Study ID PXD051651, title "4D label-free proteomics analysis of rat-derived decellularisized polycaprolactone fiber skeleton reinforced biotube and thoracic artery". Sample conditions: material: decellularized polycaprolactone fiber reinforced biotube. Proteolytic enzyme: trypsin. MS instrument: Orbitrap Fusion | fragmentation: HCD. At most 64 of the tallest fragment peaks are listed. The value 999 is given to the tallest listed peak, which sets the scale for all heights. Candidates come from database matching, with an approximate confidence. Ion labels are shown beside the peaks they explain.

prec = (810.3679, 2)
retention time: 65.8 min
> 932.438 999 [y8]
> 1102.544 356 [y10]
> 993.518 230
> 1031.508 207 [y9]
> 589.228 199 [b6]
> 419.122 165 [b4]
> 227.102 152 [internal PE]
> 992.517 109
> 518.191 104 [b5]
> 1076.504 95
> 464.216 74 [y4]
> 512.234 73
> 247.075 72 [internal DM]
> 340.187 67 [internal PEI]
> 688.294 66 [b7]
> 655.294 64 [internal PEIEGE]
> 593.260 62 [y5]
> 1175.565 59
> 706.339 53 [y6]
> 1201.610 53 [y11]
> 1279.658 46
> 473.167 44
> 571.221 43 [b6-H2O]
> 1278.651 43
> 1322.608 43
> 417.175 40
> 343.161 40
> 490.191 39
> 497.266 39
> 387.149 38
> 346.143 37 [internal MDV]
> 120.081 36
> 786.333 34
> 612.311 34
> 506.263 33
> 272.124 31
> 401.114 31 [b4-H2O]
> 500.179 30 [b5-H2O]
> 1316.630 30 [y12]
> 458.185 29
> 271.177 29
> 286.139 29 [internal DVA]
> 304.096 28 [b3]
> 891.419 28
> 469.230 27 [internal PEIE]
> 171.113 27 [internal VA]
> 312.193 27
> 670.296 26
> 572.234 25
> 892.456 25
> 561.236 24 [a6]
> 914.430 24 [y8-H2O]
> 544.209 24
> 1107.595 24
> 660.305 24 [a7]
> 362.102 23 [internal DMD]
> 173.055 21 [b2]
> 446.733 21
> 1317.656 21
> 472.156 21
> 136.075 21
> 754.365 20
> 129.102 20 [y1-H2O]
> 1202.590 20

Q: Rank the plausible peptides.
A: GDMDVAVPEIEGEMK
Confidence: 99%
Next best: none close

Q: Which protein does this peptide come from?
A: AHNAK nucleoprotein (Ahnak, A0ABK0LFP9), residues 1490 to 1504; the same sequence is also encoded elsewhere (other genes: 1).

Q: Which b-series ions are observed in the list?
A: b2, b3, b4, b5, b6 and b7.

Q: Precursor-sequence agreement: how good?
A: m/z calculated: 810.3682. Resulting error: -0.4 ppm.

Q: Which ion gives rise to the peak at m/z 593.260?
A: m/z 593.260 represents y5, namely the last 5 residues (EGEMK), charge 1+.